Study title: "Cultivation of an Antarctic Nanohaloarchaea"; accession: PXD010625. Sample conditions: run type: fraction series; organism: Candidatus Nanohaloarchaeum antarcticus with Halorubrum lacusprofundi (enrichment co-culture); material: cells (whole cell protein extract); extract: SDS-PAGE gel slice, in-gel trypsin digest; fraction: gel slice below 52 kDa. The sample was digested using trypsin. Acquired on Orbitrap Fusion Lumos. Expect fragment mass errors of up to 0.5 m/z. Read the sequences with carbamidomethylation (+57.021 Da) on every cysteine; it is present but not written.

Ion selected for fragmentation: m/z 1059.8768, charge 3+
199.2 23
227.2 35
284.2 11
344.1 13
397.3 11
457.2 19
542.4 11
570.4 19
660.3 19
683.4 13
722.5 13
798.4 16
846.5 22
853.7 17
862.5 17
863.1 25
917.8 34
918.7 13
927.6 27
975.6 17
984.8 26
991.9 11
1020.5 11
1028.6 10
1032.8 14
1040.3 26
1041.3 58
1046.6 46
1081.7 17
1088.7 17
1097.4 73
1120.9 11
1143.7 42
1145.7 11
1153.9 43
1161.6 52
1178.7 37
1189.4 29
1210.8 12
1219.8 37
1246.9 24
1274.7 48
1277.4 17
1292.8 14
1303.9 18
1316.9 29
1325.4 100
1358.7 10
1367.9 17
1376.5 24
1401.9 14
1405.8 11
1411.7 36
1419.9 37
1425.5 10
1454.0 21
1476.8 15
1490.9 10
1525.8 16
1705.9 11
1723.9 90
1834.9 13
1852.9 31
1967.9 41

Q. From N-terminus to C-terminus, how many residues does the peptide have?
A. Its length is 28 residues.

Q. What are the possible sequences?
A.
  LLLSTPDMLLLDEPTNHLDAESVGWLER, probability 99%

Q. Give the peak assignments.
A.
199.2	a2
227.2	b2
660.3	y5
722.5	b7-H2O
846.5	y7
862.5	y15(2+)
917.8	y24(3+)
975.6	y8
984.8	y17(2+) or y26(3+)
1028.6	y9-H2O
1041.3	y18(2+)
1046.6	y9
1088.7	y19-H2O(2+)
1097.4	y19(2+)
1153.9	y20(2+)
1161.6	y10
1210.8	b11 or y21-H2O(2+)
1219.8	y21(2+)
1274.7	y11
1277.4	y22(2+)
1316.9	y23-H2O(2+)
1325.4	y23(2+)
1376.5	y24(2+)
1411.7	y12
1419.9	y25(2+)
1525.8	y13
1705.9	y15-H2O
1723.9	y15
1834.9	y16-H2O
1852.9	y16
1967.9	y17

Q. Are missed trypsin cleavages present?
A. It has none.